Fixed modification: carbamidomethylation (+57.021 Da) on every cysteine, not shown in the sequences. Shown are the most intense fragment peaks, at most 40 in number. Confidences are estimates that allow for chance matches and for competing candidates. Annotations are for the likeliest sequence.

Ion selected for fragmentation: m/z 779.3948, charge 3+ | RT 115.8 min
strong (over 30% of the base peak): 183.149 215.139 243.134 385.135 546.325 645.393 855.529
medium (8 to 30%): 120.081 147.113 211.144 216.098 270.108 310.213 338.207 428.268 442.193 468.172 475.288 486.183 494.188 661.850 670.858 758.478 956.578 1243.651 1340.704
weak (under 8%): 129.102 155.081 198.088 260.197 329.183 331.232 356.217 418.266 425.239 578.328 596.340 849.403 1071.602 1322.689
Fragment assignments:
mz,ion
147.113,y1
260.197,y2
331.232,y3
418.266,y4
475.288,y5
546.325,y6
645.393,y7
758.478,y8
855.529,y9
428.268,y9++
956.578,y10
1071.602,y11
1243.651,y13
1340.704,y14
670.858,y14++
243.134,b2
356.217,b3
849.403,b7
129.102,y1-H2O
1322.689,y14-H2O
661.850,y14-H2O++
338.207,b3-H2O
425.239,b4-H2O
215.139,a2
155.081,internal PG
183.149,internal PI-CO
198.088,internal SQ-H2O
211.144,internal PI
216.098,internal SQ
270.108,internal PGD
310.213,internal PIV
329.183,internal LSQ
385.135,internal PGDD
486.183,internal PGDDT
494.188,internal SQYD
120.081,imm. F
Leading candidate: ELLSQYDFPGDDTPIVAGSALK - 0.99
Molecular formula: C105H162N24O36
Precursor error: +1.8 ppm
Share of listed intensity explained: 95%
Bonds covered: 16 of 21
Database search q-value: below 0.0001
Protein: Elongation factor Tu (tuf, A0AAI8QHM7)
Location: 156-177
Order not shown by the fragments: E1-L2, S4-D7, G10-D11

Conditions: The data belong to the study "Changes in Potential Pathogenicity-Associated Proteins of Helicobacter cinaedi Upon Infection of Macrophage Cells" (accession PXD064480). Sample origin: Helicobacter cinaedi CCUG 18818 = ATCC BAA-847. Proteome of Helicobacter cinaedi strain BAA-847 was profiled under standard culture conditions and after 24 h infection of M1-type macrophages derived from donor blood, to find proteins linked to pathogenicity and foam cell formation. Sample conditions: strain: ATCC BAA-847. Proteins were proteolysed with trypsin. The spectra were recorded on Q Exactive HF.